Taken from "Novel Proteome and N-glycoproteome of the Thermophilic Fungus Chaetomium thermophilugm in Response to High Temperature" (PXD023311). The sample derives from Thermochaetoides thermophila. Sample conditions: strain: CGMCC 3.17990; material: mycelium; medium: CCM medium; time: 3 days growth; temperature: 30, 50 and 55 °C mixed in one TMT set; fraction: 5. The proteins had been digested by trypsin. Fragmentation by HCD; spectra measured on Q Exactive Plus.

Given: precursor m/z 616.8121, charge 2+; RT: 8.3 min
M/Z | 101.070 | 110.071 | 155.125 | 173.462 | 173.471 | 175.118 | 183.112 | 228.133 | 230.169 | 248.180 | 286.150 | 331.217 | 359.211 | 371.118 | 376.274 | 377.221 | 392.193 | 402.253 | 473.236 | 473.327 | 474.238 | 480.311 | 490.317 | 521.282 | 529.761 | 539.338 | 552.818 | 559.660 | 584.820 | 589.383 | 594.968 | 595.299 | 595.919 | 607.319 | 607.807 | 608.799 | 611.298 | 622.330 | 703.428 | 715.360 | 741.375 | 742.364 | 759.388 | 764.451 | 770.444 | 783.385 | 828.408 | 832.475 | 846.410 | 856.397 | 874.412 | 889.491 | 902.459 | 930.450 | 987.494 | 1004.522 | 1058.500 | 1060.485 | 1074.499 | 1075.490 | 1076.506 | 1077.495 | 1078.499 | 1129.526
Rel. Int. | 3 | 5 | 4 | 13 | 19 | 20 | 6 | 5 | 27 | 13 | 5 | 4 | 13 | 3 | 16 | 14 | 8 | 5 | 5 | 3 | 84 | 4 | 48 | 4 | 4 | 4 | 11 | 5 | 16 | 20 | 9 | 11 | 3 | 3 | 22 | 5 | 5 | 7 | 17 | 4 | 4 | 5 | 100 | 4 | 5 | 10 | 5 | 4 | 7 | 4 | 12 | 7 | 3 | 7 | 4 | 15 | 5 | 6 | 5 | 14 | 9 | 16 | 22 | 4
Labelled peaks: y1 = 175.118; y4 = 521.282; y5 = 622.330; y6 = 759.388; y7 = 874.412; b1 = 359.211; b2 = 474.238; b3 = 611.298; b5 = 783.385; b5(2+) = 392.193; b6 = 930.450; b7 = 1058.500; b7(2+) = 529.761; y2-NH3 = 286.150; y6-H2O = 741.375; y6-NH3 = 742.364; y7-H2O = 856.397; a1 = 331.217; a6 = 902.459; parent-H2O(2+) = 607.807; Q immonium = 101.070; H immonium = 110.071; tag ion = 230.169
ID: [+229.1629]-EN[+0.9840]HTAFQR
Probability: 0.99
Other possibilities: none close
Precursor error: -4.2 ppm
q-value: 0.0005
Observed mass: 1231.610 Da
Order not fixed by the main ion series: none